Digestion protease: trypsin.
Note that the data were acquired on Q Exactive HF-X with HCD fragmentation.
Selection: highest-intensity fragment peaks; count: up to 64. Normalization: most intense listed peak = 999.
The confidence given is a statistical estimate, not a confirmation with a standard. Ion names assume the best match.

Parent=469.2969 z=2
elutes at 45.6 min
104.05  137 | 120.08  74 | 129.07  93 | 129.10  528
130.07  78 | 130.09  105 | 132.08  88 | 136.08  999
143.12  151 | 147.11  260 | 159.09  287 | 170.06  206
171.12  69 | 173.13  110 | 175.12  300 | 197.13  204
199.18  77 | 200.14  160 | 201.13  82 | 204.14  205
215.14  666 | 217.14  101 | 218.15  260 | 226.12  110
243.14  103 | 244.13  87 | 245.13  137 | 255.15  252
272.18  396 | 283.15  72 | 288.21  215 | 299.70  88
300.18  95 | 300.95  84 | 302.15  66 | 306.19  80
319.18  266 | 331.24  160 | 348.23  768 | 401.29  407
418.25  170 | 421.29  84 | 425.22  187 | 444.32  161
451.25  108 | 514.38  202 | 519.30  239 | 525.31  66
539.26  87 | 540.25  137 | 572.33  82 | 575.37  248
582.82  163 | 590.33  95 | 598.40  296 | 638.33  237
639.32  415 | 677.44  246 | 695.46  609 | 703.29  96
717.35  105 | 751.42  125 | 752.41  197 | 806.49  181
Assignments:
147.11	y1 +K
598.40	y5
299.70	y5++
695.46	y6 +P
348.23	y6++
243.14	b2 +EI
129.10	y1-H2O
130.09	y1-NH3
215.14	a2
421.29	internal IPPL
Peptide matches: {"EIPPLLQK": "80%"}
Apparently also in the isolation window: WLVNYSR [z=2] - y1 175.12, b2 300.18, y3 425.22, y4 539.26, y5 638.33, y6 751.42